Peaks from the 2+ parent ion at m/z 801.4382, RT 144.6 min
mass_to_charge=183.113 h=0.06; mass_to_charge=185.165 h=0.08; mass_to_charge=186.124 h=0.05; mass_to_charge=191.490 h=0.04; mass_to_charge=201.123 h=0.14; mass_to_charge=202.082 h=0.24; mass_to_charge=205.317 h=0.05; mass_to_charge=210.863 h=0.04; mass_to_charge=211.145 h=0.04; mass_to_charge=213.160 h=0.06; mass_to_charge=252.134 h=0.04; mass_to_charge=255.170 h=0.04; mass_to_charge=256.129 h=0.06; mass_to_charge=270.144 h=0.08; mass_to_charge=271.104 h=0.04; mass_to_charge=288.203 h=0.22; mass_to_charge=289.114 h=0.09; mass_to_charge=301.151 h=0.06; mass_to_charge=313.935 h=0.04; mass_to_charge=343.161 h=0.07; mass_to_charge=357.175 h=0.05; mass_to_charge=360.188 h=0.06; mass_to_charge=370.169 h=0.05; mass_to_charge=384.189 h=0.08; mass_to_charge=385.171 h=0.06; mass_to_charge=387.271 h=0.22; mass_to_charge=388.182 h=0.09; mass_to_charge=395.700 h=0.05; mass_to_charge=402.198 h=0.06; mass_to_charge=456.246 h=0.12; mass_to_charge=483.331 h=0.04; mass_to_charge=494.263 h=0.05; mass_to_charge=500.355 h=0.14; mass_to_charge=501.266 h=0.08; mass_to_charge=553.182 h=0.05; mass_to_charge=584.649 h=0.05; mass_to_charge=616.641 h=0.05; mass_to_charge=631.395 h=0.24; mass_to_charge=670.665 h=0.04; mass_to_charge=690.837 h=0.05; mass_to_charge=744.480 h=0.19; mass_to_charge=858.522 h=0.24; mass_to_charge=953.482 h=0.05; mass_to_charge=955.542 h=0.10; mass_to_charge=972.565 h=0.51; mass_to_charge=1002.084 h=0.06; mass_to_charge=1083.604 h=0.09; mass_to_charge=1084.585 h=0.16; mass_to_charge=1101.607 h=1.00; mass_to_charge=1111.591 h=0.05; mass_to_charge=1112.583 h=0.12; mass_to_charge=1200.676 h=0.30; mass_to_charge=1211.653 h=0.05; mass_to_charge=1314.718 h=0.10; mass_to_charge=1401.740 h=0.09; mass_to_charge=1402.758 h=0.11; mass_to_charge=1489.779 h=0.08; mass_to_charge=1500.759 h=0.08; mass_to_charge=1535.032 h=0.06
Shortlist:
  LSSNVENNLMLVIR [high]
PTMs: none
Molecular formula: C68H120N20O22S
Bond coverage: 11 of 13
Protein: Transcriptional regulator, putative (CT0903, Q8KDZ1)
Residues: 54-67
Taxon: Chlorobaculum tepidum
Precursor neutral mass: 1600.862 Da
Ion assignments:
b2-H2O	183.113
LV-CO internal	185.165
b2	201.123
SN internal	202.082
LV internal	213.160
b3-H2O	270.144
SSN-H2O internal	271.104
y2	288.203
SSN internal	289.114
SNV internal	301.151
NVE internal	343.161
b4-H2O	384.189
b4-NH3	385.171
y3	387.271
SSNV internal	388.182
b4	402.198
y4-NH3	483.331
y4	500.355
b5	501.266
y5	631.395
y6	744.480
y7	858.522
y8-NH3	955.542
y8	972.565
y9-H2O	1083.604
y9-NH3	1084.585
y9	1101.607
y10	1200.676
y11	1314.718
y12	1401.740

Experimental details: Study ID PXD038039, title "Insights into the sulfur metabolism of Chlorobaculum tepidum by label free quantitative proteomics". The sample was sourced from Chlorobaculum tepidum TLS. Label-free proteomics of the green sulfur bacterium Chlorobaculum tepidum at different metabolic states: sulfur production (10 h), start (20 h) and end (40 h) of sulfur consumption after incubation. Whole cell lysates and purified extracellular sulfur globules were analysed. Digest: trypsin. Fragmentation type: HCD.